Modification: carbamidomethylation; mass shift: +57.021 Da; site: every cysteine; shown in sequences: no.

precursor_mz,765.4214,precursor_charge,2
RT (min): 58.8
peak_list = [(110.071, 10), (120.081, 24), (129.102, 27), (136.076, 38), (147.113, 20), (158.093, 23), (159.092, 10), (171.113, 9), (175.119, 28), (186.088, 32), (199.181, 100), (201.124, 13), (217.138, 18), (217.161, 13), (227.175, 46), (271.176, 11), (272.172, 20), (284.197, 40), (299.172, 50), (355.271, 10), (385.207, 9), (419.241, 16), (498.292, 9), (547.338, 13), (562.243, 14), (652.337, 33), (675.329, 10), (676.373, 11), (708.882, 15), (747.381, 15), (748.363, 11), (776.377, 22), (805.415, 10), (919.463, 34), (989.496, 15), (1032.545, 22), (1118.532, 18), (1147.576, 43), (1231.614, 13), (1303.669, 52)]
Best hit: IIGVDINEEKFPR
Certainty: near certain
Modified residues: none; Error: +2.2 ppm; Matched intensity: 60%; Bonds covered: 12 of 12; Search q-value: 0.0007; Measured neutral mass: 1528.828 Da
Peak annotations: {"imm F": 120.081, "y1-NH3": 158.093, "internal IG": 171.113, "y1": 175.119, "a2": 199.181, "b2": 227.175, "y2": 272.172, "b3": 284.197, "internal IGVD": 385.207, "y3": 419.241, "b5": 498.292, "y4": 547.338, "y11++": 652.337, "y5": 676.373, "y12++": 708.882, "y6": 805.415, "y7": 919.463, "y8": 1032.545, "y9": 1147.576, "y11": 1303.669}

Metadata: Species in the dataset: Homo sapiens and Mus musculus. Proteolysis was carried out with trypsin. Acquired with HCD fragmentation.